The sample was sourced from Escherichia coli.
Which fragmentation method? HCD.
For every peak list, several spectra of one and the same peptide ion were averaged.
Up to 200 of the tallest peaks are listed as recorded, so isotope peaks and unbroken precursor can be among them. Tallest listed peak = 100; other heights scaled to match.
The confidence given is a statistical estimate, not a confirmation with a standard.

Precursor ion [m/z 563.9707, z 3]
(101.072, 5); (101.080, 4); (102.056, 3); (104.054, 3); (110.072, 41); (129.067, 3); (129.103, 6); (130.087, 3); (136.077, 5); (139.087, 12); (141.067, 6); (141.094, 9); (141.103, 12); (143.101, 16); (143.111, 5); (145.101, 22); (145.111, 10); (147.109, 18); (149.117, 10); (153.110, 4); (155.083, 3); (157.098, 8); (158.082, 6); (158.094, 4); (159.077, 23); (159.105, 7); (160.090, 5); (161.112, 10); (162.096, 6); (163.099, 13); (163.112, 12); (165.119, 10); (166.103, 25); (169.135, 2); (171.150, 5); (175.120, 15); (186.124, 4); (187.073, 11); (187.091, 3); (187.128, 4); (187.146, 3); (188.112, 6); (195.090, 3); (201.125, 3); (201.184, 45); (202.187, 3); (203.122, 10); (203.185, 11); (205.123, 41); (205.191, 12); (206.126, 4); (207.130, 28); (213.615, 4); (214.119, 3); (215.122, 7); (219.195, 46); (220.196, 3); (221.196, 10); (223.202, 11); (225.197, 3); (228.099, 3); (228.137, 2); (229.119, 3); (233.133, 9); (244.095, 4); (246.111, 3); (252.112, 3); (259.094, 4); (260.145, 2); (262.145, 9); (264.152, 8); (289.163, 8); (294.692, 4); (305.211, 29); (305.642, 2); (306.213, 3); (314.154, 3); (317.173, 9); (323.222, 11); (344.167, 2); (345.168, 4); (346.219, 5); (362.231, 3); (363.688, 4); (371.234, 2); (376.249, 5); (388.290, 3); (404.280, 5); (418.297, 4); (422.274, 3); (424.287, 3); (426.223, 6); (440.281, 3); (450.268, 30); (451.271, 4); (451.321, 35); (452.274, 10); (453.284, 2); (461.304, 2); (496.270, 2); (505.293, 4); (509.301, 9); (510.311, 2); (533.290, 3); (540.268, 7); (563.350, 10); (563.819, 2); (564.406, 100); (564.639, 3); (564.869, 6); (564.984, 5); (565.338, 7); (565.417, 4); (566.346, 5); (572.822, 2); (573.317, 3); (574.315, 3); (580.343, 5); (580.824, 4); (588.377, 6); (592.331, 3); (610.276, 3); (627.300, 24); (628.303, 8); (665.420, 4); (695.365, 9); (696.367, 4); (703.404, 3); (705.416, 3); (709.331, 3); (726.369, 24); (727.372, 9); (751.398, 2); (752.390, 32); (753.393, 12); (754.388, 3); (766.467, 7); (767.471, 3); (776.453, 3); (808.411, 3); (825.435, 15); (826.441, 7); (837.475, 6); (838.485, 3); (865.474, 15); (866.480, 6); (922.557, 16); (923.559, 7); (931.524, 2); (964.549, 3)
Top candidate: [iTRAQ8plex]-FGADGIVVSNHGGR
Conf.: firm, 99%
Modified residues: an iTRAQ 8-plex tag on the N-terminus
Chemical formula: C66[13C]7H116N23[15N]O22
Explained intensity: 26%
Peaks accounted for:
- 110.07: imm(H)
- 752.39: b5
- 305.21: whole tag
- 726.37: y7
- 627.30: y6
- 175.12: y1
- 825.44: y8
- 865.47: b6
- 753.39: b5 isotope
- 509.30: b2
- 695.37: b4
- 727.37: y7 isotope
- 628.30: y6 isotope
- 289.16: y3
- 826.44: y8 isotope
- 540.27: y5
- 426.22: y4
- 866.48: b6 isotope
- 837.48: a6
- 580.34: b3
- 158.09: y1-NH3
- 363.69: y7++
- 696.37: b4 isotope
- 244.10: internal-GAD
- 213.62: y4++
- 314.15: y6++
- 964.55: b7
- 306.21: whole tag isotope
- 610.28: y6-NH3
- 754.39: b5 2nd isotope
- 838.49: a6 isotope
- 808.41: y8-NH3
- 252.11: internal-HGG
- 424.29: a1
- 510.31: b2 isotope
- 305.64: y6-NH3++